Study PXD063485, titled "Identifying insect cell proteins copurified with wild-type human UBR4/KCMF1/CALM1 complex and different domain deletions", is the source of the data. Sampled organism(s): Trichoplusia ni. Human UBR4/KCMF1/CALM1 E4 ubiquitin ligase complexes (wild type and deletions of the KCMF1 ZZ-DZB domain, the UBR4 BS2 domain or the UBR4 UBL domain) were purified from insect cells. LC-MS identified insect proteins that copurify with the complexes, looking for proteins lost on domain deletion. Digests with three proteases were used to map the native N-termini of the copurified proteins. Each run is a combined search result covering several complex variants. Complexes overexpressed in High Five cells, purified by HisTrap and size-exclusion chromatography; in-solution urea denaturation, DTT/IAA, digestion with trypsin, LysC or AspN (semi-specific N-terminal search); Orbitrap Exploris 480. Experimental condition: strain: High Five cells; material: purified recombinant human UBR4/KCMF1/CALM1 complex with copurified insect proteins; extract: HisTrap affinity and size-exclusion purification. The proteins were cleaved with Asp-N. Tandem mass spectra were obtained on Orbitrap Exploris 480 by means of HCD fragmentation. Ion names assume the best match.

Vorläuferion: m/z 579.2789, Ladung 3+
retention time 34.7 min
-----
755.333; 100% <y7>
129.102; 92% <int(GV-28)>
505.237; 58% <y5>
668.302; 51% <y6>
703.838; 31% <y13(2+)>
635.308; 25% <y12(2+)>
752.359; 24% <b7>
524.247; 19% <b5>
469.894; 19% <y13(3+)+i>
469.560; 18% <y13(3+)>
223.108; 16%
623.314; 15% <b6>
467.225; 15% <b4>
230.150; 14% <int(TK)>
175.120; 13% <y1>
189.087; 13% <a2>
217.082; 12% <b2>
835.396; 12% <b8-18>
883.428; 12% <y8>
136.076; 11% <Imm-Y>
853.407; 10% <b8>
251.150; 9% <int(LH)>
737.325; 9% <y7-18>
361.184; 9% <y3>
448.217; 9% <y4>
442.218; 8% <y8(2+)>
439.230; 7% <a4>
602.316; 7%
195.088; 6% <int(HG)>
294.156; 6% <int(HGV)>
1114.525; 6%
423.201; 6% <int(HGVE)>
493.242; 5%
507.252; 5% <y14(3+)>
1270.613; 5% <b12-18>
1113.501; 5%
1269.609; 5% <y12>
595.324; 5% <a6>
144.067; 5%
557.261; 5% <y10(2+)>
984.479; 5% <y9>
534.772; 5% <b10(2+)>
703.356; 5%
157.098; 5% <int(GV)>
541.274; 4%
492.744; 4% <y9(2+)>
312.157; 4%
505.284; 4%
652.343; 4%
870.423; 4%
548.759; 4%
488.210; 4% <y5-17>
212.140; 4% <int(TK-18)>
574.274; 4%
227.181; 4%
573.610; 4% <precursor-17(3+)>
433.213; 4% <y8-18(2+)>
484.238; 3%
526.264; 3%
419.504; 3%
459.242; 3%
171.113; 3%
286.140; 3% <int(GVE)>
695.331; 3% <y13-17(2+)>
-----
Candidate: DTLHGVETKSYGSGER
Confidence in the match: 99%
Modifications: none
Intensity explained: 88%
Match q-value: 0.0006
Cleavage: one end was not made by the enzyme
Stretches of unproven order: D1-T2, G14-E15